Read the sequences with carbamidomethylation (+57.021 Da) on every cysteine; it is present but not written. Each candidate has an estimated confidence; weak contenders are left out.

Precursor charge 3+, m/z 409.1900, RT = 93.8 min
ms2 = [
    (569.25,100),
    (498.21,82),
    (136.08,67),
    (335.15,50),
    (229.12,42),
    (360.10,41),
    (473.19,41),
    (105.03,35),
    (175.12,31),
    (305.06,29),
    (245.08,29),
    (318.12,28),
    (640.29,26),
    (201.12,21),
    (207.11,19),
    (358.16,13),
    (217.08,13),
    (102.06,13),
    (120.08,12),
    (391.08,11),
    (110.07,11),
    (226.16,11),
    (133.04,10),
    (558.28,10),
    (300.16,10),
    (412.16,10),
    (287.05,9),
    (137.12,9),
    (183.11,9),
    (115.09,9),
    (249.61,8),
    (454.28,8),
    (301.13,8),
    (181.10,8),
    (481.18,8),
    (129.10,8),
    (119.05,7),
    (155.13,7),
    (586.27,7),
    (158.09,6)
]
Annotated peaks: 102.06 immonium E; 133.04 immonium C(cam); 136.08 immonium Y; 158.09 y1-NH3; 175.12 y1; 201.12 a2; 217.08 DE-CO internal; 229.12 b2; 245.08 DE internal; 249.61 y3^2+; 300.16 DLA internal; 318.12 y2-NH3; 335.15 y2; 358.16 b3; 360.10 DED internal; 473.19 b4; 481.18 y3-NH3; 498.21 y3; 558.28 a5; 569.25 y4; 586.27 b5; 640.29 y5
Sequence: LDEDLAAYCR
Match confidence: 99%
Alternative assignments: none
Modified residues: only the fixed ones | Molecular formula: C51H80N14O19S | Bond coverage: 8 of 9 | Protein: 2',3'-cyclic-nucleotide 3'-phosphodiesterase (CNP, P09543) | Residues: 103-112 | Taxon: Homo sapiens | Neutral mass: 1224.548 Da | Stretches of unproven order: L1-D2

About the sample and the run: Sample: Homo sapiens. The peptides result from digestion with trypsin. Tandem mass spectra were obtained by HCD.